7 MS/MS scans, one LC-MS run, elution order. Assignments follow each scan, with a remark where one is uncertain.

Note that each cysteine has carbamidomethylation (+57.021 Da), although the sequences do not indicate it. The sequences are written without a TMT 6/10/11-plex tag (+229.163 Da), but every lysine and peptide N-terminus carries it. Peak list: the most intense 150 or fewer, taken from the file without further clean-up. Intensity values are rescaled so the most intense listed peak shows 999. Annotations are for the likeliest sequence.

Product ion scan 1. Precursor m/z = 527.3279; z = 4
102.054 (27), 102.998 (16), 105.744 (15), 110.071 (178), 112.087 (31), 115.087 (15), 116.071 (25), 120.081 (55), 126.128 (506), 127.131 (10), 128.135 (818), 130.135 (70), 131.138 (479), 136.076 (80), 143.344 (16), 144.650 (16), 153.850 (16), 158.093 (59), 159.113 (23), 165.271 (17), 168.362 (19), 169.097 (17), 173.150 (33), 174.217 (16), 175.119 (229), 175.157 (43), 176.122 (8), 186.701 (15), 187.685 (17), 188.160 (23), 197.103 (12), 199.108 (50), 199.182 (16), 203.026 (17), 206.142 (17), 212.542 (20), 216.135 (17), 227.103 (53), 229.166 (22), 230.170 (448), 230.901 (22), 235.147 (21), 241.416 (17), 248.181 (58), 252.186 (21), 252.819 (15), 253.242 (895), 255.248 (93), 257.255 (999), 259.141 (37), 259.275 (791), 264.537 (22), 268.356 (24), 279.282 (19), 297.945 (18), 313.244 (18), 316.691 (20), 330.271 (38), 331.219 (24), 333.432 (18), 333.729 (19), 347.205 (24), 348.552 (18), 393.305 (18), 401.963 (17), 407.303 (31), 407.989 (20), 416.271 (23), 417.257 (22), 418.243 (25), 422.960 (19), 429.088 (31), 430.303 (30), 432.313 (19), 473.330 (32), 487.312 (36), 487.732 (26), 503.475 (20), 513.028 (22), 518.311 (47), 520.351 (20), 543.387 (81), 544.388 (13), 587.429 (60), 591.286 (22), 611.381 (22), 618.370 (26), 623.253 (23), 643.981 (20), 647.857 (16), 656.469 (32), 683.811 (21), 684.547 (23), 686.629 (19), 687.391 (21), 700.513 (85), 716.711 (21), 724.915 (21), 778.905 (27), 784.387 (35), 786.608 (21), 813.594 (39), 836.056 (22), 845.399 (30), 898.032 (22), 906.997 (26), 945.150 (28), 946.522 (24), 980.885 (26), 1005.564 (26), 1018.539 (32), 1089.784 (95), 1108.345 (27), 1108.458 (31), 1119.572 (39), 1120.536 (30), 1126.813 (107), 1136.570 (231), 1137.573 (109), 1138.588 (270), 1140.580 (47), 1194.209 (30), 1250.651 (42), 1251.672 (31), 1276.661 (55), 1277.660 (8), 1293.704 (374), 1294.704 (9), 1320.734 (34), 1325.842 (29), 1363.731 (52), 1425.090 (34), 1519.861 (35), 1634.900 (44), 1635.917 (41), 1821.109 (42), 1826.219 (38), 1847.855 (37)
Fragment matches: 175.119 y1 | 347.205 y3 | 418.243 y4 | 1293.704 y9 | 1519.861 y11 | 587.429 b1 | 700.513 b2 | 813.594 b3 | 407.303 b3^2 | 520.351 b5^2 | 158.093 y1-NH3 | 259.141 y2-NH3 | 102.054 immonium E | 112.087 immonium R-NH3 | 136.076 immonium Y | 230.170 tag ion | 126.128 reporter | 127.131 reporter | 128.135 reporter | 130.135 reporter | 131.138 reporter | 176.122 y1 iso1 | 1294.704 y9 iso1
Call: KLIPEYEKAATR
Conf.: 0.99
Mods: only the fixed ones
Bond coverage: 7 of 11
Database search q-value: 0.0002

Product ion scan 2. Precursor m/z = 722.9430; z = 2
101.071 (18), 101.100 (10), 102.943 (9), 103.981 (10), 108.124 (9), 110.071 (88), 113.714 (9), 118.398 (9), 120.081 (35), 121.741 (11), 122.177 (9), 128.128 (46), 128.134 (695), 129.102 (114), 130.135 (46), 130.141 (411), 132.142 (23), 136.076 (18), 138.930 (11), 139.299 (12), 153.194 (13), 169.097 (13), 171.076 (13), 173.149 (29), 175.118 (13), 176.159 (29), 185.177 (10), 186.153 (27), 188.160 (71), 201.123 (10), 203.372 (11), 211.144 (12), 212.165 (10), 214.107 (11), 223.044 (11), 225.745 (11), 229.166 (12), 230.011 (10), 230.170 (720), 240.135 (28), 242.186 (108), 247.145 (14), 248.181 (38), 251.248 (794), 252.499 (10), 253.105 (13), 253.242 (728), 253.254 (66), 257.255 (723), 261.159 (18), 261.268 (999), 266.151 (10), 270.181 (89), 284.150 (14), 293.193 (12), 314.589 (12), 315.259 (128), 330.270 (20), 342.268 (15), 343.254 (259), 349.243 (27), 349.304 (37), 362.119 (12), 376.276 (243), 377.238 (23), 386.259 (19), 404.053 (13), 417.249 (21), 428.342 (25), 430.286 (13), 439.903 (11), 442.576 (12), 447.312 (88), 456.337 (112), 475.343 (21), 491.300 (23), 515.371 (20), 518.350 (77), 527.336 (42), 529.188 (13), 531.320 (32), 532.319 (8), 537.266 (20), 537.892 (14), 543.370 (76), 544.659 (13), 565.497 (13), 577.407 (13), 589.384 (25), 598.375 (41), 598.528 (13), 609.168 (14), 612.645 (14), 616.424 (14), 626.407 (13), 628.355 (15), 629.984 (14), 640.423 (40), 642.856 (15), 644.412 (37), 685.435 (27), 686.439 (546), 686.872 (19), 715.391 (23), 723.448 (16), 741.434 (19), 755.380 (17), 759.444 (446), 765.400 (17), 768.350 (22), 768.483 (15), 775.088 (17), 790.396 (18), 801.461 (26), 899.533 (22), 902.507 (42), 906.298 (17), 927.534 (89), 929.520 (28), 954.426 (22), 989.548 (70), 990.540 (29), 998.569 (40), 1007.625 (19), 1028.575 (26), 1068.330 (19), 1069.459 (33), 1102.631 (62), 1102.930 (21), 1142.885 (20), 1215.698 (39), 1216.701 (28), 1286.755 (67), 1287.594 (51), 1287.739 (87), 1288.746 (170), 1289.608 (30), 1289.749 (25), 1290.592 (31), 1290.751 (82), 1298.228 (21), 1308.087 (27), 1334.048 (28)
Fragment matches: 376.276 y1 | 447.312 y2 | 518.350 y3 | 589.384 y4 | 686.439 y5 | 801.461 y6 | 902.507 y7 | 989.548 y8 | 1102.631 y9 | 343.254 b1 | 456.337 b2 | 543.370 b3 | 644.412 b4 | 759.444 b5 | 927.534 b7 | 998.569 b8 | 430.286 y2-NH3 | 626.407 b4-H2O | 741.434 b5-H2O | 315.259 a1 | 428.342 a2 | 515.371 a3 | 616.424 a4 | 899.533 a7 | 240.135 int. PAA | 230.170 tag ion | 128.128 reporter | 128.134 reporter | 130.135 reporter | 130.141 reporter
Call: LLSTDPAAAK
Conf.: 0.99
Mods: only the fixed ones
Bond coverage: 9 of 9
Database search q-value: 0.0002

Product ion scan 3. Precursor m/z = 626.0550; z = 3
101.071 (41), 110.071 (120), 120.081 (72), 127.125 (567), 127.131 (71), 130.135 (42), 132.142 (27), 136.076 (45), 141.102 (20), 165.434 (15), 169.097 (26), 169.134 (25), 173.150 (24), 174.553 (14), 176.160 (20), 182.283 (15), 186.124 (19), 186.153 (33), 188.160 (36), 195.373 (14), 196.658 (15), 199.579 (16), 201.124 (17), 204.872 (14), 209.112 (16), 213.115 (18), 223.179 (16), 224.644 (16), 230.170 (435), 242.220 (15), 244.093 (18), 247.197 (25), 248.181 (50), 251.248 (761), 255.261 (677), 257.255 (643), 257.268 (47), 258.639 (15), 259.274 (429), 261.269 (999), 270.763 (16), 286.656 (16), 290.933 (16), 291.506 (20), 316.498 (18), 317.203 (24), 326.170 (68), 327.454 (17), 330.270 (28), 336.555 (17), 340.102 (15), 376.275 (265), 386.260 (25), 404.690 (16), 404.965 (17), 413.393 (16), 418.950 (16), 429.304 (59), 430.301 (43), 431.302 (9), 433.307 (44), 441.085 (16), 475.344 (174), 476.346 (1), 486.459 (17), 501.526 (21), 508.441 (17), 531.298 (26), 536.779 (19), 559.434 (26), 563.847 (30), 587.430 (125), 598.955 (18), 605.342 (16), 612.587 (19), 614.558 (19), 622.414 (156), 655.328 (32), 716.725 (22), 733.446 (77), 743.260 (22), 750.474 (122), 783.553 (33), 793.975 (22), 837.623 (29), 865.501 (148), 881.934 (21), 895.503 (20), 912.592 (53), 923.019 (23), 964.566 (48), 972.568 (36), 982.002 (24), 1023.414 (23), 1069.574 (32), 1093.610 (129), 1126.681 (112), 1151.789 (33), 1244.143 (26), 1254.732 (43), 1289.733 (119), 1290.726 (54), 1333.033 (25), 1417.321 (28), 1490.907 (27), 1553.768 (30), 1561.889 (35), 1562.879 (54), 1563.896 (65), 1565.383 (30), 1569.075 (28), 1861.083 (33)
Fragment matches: 376.275 y1 | 475.344 y2 | 622.414 y3 | 750.474 y4 | 865.501 y5 | 964.566 y6 | 1093.610 y7 | 1289.733 y9 | 587.430 b1 | 783.553 b3 | 912.592 b4 | 1126.681 b6 | 563.847 b6^2 | 1254.732 b7 | 733.446 y4-NH3 | 559.434 a1 | 326.170 int. PVE | 101.071 immonium Q | 120.081 immonium F | 230.170 tag ion | 127.125 reporter | 127.131 reporter | 130.135 reporter | 476.346 y2 iso1 | 1290.726 y9 iso1
Call: KPVEVDQFVK
Conf.: 0.99
Mods: only the fixed ones
Bond coverage: 8 of 9
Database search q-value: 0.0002

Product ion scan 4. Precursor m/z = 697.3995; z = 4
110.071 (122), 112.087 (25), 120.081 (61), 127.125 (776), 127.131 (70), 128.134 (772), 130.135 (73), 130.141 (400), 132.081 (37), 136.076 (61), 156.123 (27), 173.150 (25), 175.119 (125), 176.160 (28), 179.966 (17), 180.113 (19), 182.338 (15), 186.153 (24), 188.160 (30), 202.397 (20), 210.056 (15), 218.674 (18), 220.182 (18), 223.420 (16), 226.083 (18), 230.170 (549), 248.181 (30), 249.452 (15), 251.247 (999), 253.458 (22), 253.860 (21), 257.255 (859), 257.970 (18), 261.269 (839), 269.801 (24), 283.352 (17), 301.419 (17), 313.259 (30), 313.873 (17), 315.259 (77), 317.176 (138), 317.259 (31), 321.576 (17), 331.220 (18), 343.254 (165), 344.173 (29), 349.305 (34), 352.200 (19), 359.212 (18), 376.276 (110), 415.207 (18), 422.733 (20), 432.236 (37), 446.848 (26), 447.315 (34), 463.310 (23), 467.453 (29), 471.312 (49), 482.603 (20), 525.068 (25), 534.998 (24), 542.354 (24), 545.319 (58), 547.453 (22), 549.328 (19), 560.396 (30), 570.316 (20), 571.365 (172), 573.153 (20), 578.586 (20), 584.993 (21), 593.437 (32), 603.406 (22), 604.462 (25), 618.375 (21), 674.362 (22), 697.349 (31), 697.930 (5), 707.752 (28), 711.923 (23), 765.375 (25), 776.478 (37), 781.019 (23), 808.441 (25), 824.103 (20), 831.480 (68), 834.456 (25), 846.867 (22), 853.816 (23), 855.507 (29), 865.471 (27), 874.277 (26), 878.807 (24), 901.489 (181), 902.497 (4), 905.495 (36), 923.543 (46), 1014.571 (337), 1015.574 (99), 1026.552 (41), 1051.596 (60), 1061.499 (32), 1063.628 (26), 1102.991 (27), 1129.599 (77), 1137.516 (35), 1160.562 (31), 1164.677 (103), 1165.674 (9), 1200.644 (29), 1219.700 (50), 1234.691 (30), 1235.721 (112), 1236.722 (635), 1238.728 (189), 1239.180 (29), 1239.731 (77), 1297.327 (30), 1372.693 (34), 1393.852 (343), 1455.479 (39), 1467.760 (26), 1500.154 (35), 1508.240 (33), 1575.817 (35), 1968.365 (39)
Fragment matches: 175.119 y1 | 432.236 y3 | 545.319 y4 | 674.362 y5 | 422.733 y7^2 | 901.489 y8 | 1014.571 y9 | 1129.599 y10 | 865.471 y13^2 | 343.254 b1 | 344.173 y2-NH3 | 415.207 y3-NH3 | 315.259 a1 | 112.087 immonium R-NH3 | 230.170 tag ion | 127.125 reporter | 127.131 reporter | 128.134 reporter | 130.135 reporter | 130.141 reporter | 902.497 y8 iso1 | 1015.574 y9 iso1
Call: LNKQDNKEDLGGLEIAWR
Conf.: 0.90
Mods: only the fixed ones
Bond coverage: 10 of 17
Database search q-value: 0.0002
Apparently also in the isolation window: ILDPYVVGEEHYTVAR, charge 3, m/z 697.38; its peaks: 571.365 b3 | 831.480 b5 | 1061.499 y9 | 1160.562 y10

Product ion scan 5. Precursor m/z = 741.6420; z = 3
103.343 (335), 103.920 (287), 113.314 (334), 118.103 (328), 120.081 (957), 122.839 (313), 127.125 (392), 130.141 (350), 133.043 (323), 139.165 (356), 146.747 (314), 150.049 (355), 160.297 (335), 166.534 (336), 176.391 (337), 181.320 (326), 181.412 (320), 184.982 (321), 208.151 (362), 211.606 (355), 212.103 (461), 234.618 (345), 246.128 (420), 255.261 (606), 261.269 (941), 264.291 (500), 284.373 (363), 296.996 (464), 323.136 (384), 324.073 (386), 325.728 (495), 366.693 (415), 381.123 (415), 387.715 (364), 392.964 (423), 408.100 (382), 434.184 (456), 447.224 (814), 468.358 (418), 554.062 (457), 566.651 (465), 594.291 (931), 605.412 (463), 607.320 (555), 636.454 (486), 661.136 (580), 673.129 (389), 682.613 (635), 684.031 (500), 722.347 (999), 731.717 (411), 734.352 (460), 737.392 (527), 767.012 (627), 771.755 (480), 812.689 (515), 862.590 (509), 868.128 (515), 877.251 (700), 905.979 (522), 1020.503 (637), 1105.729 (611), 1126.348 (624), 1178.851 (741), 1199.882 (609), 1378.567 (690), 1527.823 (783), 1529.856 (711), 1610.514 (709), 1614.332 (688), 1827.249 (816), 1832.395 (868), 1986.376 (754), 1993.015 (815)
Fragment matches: 447.224 b2 | 594.291 b3 | 722.347 b4 | 120.081 immonium F | 133.043 immonium C(cam) | 127.125 reporter | 130.141 reporter
Call: GCFQTNCGPNFCCCIV
Conf.: 0.60

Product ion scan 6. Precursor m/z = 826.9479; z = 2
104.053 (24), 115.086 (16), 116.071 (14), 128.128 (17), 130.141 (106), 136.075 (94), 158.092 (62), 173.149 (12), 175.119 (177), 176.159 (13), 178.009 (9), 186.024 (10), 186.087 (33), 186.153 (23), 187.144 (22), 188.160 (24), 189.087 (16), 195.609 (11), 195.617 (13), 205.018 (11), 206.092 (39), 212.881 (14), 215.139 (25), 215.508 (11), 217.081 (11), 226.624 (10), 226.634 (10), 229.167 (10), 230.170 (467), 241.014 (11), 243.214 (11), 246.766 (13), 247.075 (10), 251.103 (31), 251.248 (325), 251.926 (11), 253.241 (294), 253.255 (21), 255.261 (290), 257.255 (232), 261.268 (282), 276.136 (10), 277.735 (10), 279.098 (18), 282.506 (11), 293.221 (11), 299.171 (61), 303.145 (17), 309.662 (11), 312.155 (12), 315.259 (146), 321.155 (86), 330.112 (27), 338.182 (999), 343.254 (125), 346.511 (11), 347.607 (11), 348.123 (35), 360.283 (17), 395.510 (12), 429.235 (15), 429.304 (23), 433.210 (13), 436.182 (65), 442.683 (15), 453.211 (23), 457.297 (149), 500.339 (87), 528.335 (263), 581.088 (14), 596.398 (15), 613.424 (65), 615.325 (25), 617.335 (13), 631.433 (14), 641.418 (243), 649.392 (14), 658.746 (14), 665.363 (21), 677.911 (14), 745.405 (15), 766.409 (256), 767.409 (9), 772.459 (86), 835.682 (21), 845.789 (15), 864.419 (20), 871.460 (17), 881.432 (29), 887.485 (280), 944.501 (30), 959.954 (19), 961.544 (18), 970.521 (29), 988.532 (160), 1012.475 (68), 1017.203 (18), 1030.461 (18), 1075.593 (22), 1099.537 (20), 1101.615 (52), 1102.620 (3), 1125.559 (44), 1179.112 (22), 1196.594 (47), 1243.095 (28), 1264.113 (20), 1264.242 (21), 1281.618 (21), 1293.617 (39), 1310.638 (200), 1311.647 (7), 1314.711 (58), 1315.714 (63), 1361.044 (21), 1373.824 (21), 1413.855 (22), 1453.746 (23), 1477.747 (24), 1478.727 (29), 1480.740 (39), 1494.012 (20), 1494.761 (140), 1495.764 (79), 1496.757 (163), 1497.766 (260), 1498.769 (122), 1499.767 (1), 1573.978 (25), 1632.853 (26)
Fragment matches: 175.119 y1 | 338.182 y2 | 453.211 y3 | 665.363 y5 | 766.409 y6 | 881.432 y7 | 1012.475 y8 | 1125.559 y9 | 1196.594 y10 | 1310.638 y11 | 343.254 b1 | 457.297 b2 | 528.335 b3 | 641.418 b4 | 772.459 b5 | 887.485 b6 | 988.532 b7 | 1101.615 b8 | 1315.714 b10 | 158.092 y1-NH3 | 321.155 y2-NH3 | 436.182 y3-NH3 | 1293.617 y11-NH3 | 970.521 b7-H2O | 315.259 a1 | 429.304 a2 | 500.339 a3 | 613.424 a4 | 186.087 int. NA | 187.144 int. TL-CO | 189.087 int. DT-CO | 215.139 int. TL | 217.081 int. DT | 247.075 int. MD | 251.103 int. DY-CO | 279.098 int. DY | 299.171 int. NAI | 330.112 int. MDT-H2O | 348.123 int. MDT | 429.235 int. DTLV | 104.053 immonium M | 136.075 immonium Y | 230.170 tag ion | 128.128 reporter | 130.141 reporter | 767.409 y6 iso1 | 1102.620 b8 iso1 | 1311.647 y11 iso1
Call: INAIMDTLVDYR
Conf.: 0.99
Mods: only the fixed ones
Bond coverage: 11 of 11
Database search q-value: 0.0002

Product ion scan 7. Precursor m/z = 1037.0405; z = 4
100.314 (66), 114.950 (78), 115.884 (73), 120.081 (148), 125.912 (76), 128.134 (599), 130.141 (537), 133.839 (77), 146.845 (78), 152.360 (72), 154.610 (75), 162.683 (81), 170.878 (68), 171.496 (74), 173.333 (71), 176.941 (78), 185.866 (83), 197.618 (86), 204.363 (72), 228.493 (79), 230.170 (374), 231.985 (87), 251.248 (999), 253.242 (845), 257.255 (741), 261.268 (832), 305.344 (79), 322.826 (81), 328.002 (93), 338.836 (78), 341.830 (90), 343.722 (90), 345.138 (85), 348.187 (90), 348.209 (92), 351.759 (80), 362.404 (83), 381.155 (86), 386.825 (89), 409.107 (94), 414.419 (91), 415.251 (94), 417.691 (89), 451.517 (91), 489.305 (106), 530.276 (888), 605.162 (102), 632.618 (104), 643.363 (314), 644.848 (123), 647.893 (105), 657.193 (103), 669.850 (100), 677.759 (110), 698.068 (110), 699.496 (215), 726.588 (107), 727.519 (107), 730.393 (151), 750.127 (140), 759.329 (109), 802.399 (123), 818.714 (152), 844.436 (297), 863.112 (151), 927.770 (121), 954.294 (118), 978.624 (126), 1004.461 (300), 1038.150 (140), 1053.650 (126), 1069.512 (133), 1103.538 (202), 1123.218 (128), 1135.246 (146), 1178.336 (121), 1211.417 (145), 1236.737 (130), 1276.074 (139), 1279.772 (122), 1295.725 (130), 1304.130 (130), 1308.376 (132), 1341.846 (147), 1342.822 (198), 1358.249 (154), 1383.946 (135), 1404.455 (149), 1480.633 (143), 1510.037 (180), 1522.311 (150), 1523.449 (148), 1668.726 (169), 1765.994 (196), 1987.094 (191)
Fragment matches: 699.496 y4 | 1341.846 y10 | 415.251 b2 | 530.276 b3 | 643.363 b4 | 730.393 b5 | 844.436 b6 | 1004.461 b7 | 1103.538 b8 | 1480.633 b11 | 120.081 immonium F | 230.170 tag ion | 128.134 reporter | 130.141 reporter
Call: GQDISNCVFDDADEVEKFFESVNVSRPLLK
Conf.: 0.90
Mods: only the fixed ones
Bond coverage: 10 of 29
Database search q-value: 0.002

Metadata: The sample under study is from Mytilus galloprovincialis. Sample details: run type: fraction series; material: gills; mixed conditions: control, solvent control (acetone) and TDCPP 10 µg/L at 7 and 28 days; extract: high pH reversed-phase peptide fraction; fraction: fraction 6. Digest: trypsin. The mass spectrometer used for acquisition was LTQ Orbitrap Elite.